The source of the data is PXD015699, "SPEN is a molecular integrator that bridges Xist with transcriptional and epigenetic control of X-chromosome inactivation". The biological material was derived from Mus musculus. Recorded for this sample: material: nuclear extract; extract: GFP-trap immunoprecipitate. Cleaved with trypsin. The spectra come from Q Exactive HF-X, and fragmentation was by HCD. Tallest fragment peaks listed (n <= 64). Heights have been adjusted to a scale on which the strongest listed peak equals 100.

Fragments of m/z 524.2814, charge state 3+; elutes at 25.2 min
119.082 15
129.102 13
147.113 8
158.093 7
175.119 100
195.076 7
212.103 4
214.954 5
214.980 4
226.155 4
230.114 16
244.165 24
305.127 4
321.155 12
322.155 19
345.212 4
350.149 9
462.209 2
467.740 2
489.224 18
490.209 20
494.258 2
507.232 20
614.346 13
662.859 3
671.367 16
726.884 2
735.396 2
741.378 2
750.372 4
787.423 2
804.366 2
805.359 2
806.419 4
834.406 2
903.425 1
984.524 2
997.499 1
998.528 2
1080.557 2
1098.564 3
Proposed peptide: TQNPSRKEWVTPK
Assignment confidence: near certain, 99%
Alternative assignments: nothing close
Elemental formula: C69H111N21O21; Calculated monoisotopic mass: 1569.8263 Da; Precursor mass error: -2.5 ppm; Bond coverage: 6 of 12; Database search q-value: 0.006; Taxon: Mus musculus; Residues whose order the peaks leave open: P4-V10
Marked peaks: {"y1-H2O": 129.102, "y1": 147.113, "b2-H2O": 212.103, "y2-H2O": 226.155, "b2": 230.114, "y2": 244.165, "y3": 345.212, "y10^2+": 614.346, "y11-NH3^2+": 662.859, "y11^2+": 671.367, "y12-NH3^2+": 726.884, "y12^2+": 735.396}